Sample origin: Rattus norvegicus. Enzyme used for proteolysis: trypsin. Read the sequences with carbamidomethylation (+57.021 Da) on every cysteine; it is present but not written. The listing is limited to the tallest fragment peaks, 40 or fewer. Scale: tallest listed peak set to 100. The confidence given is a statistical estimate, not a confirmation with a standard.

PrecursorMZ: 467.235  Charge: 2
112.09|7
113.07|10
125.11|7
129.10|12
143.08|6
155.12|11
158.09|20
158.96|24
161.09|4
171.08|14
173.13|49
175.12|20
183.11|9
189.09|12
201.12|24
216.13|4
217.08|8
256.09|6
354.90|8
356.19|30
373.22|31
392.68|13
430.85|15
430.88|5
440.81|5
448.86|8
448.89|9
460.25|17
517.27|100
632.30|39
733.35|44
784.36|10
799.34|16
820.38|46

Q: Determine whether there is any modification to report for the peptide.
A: Nope.

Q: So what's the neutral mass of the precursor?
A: The calculation (m/z − 1.00728) × 2 returns 932.455 Da.

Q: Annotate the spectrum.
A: y1 at 175.12; y3 at 373.22; y4 at 460.25; y5 at 517.27; y6 at 632.30; y7 at 733.35; y8 at 820.38; b2 at 201.12; y1-NH3 at 158.09; y3-NH3 at 356.19; b2-H2O at 183.11; a2 at 173.13; internal-ST-CO at 161.09; internal-ST-H2O at 171.08; internal-ST at 189.09; internal-TD at 217.08; Imm-R-NH3 at 112.09

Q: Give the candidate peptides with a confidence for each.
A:
* LSTDGSPTR, 99%

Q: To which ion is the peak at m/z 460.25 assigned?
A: m/z 460.25 is labelled y4, which refers to the last 4 residues (SPTR), charge 1+.